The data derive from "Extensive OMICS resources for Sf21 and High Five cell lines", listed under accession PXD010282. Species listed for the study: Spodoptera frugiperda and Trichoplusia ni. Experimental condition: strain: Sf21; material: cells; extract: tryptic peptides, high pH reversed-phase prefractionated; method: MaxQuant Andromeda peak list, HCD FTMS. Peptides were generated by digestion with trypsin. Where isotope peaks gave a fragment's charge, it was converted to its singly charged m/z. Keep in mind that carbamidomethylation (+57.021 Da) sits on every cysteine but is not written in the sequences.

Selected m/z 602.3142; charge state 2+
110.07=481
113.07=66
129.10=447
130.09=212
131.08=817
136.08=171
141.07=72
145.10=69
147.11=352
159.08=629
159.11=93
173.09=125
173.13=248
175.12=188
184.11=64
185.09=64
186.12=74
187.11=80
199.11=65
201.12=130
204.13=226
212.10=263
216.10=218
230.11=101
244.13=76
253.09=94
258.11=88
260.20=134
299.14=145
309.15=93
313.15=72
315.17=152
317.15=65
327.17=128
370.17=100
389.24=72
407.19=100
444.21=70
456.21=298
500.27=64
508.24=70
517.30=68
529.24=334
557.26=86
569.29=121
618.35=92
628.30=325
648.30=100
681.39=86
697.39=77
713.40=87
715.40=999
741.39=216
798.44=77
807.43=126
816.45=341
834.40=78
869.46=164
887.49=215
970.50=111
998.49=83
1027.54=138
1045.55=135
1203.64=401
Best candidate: SAGTATPTQEIK (likely); or SAGTATPTQELK (long shot)
Neutral mass: 1202.614 Da
What each peak is, taking the likeliest candidate:
110.07=481 unassigned
113.07=66 unassigned
129.10=447 y1-H2O
130.09=212 y1-NH3
131.08=817 a2
136.08=171 unassigned
141.07=72 b2-H2O
145.10=69 int TA-CO
147.11=352 y1
159.08=629 b2
159.11=93 unassigned
173.09=125 int TA
173.13=248 unassigned
175.12=188 unassigned
184.11=64 unassigned
185.09=64 unassigned
186.12=74 unassigned
187.11=80 unassigned
199.11=65 int TP
201.12=130 unassigned
204.13=226 unassigned
212.10=263 int TQ-H2O
216.10=218 b3
230.11=101 int TQ
244.13=76 unassigned
253.09=94 unassigned
258.11=88 int QE
260.20=134 y2
299.14=145 b4-H2O
309.15=93 int PTQ-H2O
313.15=72 unassigned
315.17=152 unassigned
317.15=65 b4
327.17=128 int PTQ
370.17=100 b5-H2O
389.24=72 y3
407.19=100 unassigned
444.21=70 unassigned
456.21=298 int PTQE
500.27=64 y4-NH3
508.24=70 unassigned
517.30=68 y4
529.24=334 unassigned
557.26=86 unassigned
569.29=121 int PTQEI
618.35=92 y5
628.30=325 unassigned
648.30=100 unassigned
681.39=86 unassigned
697.39=77 y6-H2O
713.40=87 unassigned
715.40=999 y6
741.39=216 unassigned
798.44=77 y7-H2O
807.43=126 unassigned
816.45=341 y7
834.40=78 unassigned
869.46=164 unassigned
887.49=215 y8
970.50=111 unassigned
998.49=83 unassigned
1027.54=138 y10-H2O
1045.55=135 y10
1203.64=401 unassigned